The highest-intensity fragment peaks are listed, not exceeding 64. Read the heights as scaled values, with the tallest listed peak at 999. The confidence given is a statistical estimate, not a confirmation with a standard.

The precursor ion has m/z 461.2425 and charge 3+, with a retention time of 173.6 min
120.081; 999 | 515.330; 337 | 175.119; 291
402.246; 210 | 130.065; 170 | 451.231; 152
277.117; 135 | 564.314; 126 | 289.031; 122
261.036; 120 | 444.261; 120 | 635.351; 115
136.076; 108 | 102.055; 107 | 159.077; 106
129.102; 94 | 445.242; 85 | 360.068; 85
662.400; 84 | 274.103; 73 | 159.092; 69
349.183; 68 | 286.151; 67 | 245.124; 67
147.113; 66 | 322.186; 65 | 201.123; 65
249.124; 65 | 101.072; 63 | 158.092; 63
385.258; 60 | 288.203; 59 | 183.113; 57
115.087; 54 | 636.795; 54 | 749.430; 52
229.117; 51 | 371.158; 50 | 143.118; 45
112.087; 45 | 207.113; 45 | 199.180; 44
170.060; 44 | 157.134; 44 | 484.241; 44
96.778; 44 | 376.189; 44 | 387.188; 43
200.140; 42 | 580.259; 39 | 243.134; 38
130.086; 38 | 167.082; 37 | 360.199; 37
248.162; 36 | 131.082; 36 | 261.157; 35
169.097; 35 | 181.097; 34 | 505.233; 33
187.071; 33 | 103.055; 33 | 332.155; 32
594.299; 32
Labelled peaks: y1+ = 175.12 | y2+ = 288.20 | y3+ = 402.25 | y4+ = 515.33 | y5+ = 662.40 | y6+ = 749.43 | b2+ = 277.12 | b3+ = 376.19 | b4+ = 505.23 | y1-NH3+ = 158.09 | a2+ = 249.12 | internal EV-CO = 201.12 | internal EV = 229.12 | Q immonium = 101.07 | E immonium = 102.06 | R-NH3 immonium = 112.09 | F immonium = 120.08
Peptide: FEVEQSFINLR, 0.99
PTMs: none
Cleavages seen: 9 of 10
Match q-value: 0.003
Neutral mass: 1380.706 Da
Order not shown by the fragments: F1-E2

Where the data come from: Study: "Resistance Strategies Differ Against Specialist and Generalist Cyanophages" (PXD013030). Recorded for this sample: organism: Synechococcus; treatment: cyanophage infection. The enzyme used for digestion was trypsin. Measured on Q Exactive (HCD).